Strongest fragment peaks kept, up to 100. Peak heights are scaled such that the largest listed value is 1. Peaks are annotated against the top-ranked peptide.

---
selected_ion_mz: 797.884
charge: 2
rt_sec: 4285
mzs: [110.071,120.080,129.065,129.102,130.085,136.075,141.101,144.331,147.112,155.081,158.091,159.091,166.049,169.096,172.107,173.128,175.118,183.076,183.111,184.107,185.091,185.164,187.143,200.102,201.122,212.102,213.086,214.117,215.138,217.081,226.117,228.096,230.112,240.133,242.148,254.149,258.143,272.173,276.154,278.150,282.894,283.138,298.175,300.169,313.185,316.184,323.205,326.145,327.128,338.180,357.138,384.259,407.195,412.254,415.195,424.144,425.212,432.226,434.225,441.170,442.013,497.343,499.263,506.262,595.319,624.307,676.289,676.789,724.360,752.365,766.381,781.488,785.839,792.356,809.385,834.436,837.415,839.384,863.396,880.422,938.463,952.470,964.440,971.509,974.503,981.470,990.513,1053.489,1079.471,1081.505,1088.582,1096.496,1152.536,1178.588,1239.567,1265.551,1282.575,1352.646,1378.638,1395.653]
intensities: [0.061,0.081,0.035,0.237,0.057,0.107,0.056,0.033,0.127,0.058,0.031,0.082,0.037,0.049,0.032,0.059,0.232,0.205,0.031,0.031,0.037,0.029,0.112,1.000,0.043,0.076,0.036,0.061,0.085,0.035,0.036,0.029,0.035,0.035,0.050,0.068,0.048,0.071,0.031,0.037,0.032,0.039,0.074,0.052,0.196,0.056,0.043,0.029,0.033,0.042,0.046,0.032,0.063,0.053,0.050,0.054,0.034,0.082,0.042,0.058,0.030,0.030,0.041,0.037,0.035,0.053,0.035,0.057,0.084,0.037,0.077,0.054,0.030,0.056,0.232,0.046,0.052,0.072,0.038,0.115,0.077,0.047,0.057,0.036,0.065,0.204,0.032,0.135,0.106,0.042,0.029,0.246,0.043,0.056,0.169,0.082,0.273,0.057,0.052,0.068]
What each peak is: b2 200.102 | y10 1282.575 | y9 1096.496 | y6 809.385 | y1 175.118 | b2-NH3 183.076 | y8 981.470 | b3 313.185 | b11-H2O 1239.567 | y7 880.422 | imm. Y 136.075 | y9-NH3 1079.471 | imm. W 159.091 | y10-NH3 1265.551 | internal TAG-H2O 212.102 | internal IW-CO 272.173 | y11 1395.653 | y8-NH3 964.440 | y6-NH3 792.356 | y4 624.307 | internal IW 300.169 | y11-NH3 1378.638 | internal QI 242.148 | internal IWD 415.195 | y2 338.180 | b4 499.263 | y7-NH3 863.396 | y5 752.365 | internal TAG 230.112 | internal AG 129.065 | internal DT 217.081 | a2 172.107 | y1-NH3 158.091
Best match: AQIWDTAGQER[Deamidated]YR (90%)
Modified residues: citrullination on R11
Elemental formula: C69H103N21O23
Matched intensity: 53%
Bonds covered: 10 of 12
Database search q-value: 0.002
Measured neutral mass: 1593.753 Da
Residues whose order the peaks leave open: A1-Q2, E10-R11

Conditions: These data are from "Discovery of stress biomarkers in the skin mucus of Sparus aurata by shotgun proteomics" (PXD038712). This one is from Sparus aurata. Experimental condition: material: skin mucus; treatment: hypoxia. Proteins were proteolysed with trypsin. Source instrument: Q Exactive.